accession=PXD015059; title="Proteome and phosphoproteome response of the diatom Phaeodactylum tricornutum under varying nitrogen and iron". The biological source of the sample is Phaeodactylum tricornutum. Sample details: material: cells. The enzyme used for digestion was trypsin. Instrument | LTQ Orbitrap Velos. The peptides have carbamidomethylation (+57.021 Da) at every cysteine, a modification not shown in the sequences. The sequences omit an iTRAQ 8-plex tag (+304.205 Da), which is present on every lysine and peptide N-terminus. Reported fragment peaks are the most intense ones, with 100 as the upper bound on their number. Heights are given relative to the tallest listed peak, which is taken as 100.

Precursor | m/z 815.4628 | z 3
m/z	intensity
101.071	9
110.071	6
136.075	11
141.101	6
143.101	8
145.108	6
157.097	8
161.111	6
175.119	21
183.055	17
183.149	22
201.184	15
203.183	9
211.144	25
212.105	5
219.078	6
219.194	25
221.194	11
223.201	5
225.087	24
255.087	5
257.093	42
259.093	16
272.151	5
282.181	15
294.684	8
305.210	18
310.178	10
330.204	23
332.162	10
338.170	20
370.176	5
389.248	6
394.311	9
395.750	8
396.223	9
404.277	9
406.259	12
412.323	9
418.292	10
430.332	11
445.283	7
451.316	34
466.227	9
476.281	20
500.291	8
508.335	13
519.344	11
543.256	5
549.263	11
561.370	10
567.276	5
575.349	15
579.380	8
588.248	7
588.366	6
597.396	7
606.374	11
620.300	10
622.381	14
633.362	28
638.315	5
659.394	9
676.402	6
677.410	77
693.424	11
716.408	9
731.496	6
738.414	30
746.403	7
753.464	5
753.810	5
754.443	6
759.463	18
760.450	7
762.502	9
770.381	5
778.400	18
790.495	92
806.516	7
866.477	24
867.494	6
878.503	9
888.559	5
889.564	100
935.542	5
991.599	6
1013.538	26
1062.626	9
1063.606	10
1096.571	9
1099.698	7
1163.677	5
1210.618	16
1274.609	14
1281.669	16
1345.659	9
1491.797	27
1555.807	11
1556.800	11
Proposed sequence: TISALVPLANM(ox)FQYVSTLR
Est. probability: 90%
Modifications: oxidation on M11; Chemical formula: C104[13C]7H182N27[15N]O31S; Monoisotopic mass: 2443.3452 Da; Share of listed intensity explained: 47%; Bond coverage: 15 of 18; Protein: Elongation factor G, mitochondrial (PHATRDRAFT_11189, B7FVU7); Protein's organism: Phaeodactylum tricornutum; Neutral mass: 2443.367 Da; Residues the ladder does not order: P7-L8, N10-M11, T17-L18
Interpreted peaks:
* 889.564 = b6
* 790.495 = b5
* 677.410 = b4
* 738.414 = y6
* 1491.797 = y13-CH4SO
* 1013.538 = y8
* 866.477 = y7
* 175.119 = y1
* 476.281 = y4
* 305.210 = cleaved tag
* 778.400 = y13²⁺
* 1210.618 = y10-CH4SO
* 282.181 = PLA internal
* 575.349 = y5
* 1274.609 = y10
* 406.259 = b1
* 1556.800 = y13 isotope
* 136.075 = Imm-Y
* 519.344 = b2
* 606.374 = b3
* 1555.807 = y13
* 101.071 = Imm-Q
* 396.223 = PLAN internal
* 659.394 = b4-H2O
* 762.502 = a5
* 1096.571 = y9-CH4SO
* 1345.659 = y11
* 746.403 = y13-CH4SO²⁺
* 1099.698 = b8
* 389.248 = y3
* 588.366 = b3-H2O
* 543.256 = PLANM(ox) internal